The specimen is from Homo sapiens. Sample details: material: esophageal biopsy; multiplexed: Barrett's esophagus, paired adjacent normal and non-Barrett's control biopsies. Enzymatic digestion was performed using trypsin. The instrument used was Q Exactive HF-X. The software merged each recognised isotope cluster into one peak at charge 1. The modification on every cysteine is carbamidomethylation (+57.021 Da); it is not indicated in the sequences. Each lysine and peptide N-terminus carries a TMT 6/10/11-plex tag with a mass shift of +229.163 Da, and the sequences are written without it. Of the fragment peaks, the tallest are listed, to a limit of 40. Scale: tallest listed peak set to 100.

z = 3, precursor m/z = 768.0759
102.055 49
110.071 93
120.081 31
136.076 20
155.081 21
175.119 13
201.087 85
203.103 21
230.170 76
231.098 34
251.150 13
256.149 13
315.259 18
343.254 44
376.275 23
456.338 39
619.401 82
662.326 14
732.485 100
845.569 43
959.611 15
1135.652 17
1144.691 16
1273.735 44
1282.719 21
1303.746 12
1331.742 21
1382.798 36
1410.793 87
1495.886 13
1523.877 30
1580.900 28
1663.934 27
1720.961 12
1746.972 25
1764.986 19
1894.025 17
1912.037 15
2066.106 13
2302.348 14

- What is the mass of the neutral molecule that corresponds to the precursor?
  Neutral mass: 2301.206 Da; formula: (m/z − 1.00728) × 3.

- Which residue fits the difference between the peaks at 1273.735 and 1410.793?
  The residue matching the gap of 137.058 is histidine (H), residue mass 137.059.

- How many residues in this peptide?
  Length: 19 residues.

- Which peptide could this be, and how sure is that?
  ILYLINQGEHLGTTEATEA, probability 99%

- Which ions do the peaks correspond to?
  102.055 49 E immonium
110.071 93 H immonium
120.081 31 ?
136.076 20 Y immonium
155.081 21 ?
175.119 13 ?
201.087 85 y(2)-H2O
203.103 21 int TT
230.170 76 cleaved tag
231.098 34 int TE
251.150 13 int HL
256.149 13 ?
315.259 18 a(1)
343.254 44 b(1)
376.275 23 ?
456.338 39 b(2)
619.401 82 b(3)
662.326 14 ?
732.485 100 b(4)
845.569 43 b(5)
959.611 15 b(6)
1135.652 17 ?
1144.691 16 b(8)
1273.735 44 b(9)
1282.719 21 ?
1303.746 12 ?
1331.742 21 ?
1382.798 36 a(10)
1410.793 87 b(10)
1495.886 13 a(11)
1523.877 30 b(11)
1580.900 28 b(12)
1663.934 27 b(13)-H2O
1720.961 12 ?
1746.972 25 ?
1764.986 19 b(14)-H2O
1894.025 17 b(15)-H2O
1912.037 15 b(15)
2066.106 13 b(17)-H2O
2302.348 14 ?

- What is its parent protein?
  Coatomer subunit gamma-1 (COPG1, Q9Y678), residues 51 to 69.